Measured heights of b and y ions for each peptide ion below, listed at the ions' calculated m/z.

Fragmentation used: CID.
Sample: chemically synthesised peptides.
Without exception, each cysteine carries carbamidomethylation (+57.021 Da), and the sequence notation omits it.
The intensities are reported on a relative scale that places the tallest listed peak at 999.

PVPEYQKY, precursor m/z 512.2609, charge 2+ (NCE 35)
197.128 / 180 b2
414.200 / 240 y6++
421.724 / 20 b7++
601.298 / 10 y4
714.346 / 20 b6
827.393 / 999 y6
842.441 / 20 b7

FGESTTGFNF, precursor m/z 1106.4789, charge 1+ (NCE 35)
334.140 / 93 b3
421.172 / 93 b4
427.198 / 27 y3
484.219 / 27 y4
522.219 / 67 b5
585.267 / 440 y5
623.267 / 160 b6
680.289 / 173 b7
686.314 / 320 y6
773.346 / 506 y7
827.357 / 480 b8
902.389 / 80 y8
941.400 / 999 b9
959.411 / 146 y9

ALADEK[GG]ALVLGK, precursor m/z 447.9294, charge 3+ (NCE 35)
147.113 / 10 y1
185.128 / 130 b2
204.134 / 60 y2
256.166 / 20 b3
265.189 / 20 y5++
300.708 / 20 y6++
317.218 / 120 y3
371.193 / 60 b4
407.209 / 60 b7++
416.287 / 230 y4
421.777 / 50 y7++
463.751 / 90 b8++
486.298 / 60 y8++
500.235 / 40 b5
513.285 / 70 b9++
529.371 / 140 y5
543.811 / 90 y9++
569.827 / 20 b10++
579.330 / 999 y10++
600.408 / 70 y6
635.872 / 40 y11++
742.373 / 20 b6
813.410 / 30 b7